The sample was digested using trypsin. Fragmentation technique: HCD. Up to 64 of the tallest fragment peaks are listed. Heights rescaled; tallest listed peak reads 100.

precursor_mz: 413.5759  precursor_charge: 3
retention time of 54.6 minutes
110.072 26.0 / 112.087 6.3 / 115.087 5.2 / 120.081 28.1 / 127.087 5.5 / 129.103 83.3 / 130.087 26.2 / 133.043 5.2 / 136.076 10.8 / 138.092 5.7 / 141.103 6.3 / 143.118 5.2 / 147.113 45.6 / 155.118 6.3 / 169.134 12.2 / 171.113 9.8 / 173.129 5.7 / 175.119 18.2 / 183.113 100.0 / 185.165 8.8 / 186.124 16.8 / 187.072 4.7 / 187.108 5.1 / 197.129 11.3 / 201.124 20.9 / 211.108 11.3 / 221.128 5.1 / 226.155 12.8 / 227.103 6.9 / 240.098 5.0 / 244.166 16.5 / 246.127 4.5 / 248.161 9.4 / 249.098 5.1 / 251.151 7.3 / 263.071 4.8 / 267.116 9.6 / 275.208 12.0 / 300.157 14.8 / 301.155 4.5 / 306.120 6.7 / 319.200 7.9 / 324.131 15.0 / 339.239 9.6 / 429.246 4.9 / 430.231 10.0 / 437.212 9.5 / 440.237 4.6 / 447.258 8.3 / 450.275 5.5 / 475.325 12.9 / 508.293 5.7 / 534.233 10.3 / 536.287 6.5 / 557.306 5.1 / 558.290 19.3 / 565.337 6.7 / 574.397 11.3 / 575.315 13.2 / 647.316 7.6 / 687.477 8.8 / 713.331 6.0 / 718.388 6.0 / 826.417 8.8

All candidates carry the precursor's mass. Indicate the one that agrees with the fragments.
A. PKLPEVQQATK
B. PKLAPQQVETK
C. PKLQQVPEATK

A. b and y ion matches: 8 for A, 4 for B and 5 for C.

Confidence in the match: near certain, 99%
Labelled peaks: y(1)-H2O at 129.10; y(1) at 147.11; y(1)-NH3 at 130.09; y(5)-NH3 at 558.29; y(5) at 575.32; b(2) at 226.16; y(4)-NH3 at 430.23; b(3) at 339.24; y(2) at 248.16; y(4) at 447.26; y(3) at 319.20; b(5) at 565.34; y(5)-H2O at 557.31; y(4)-H2O at 429.25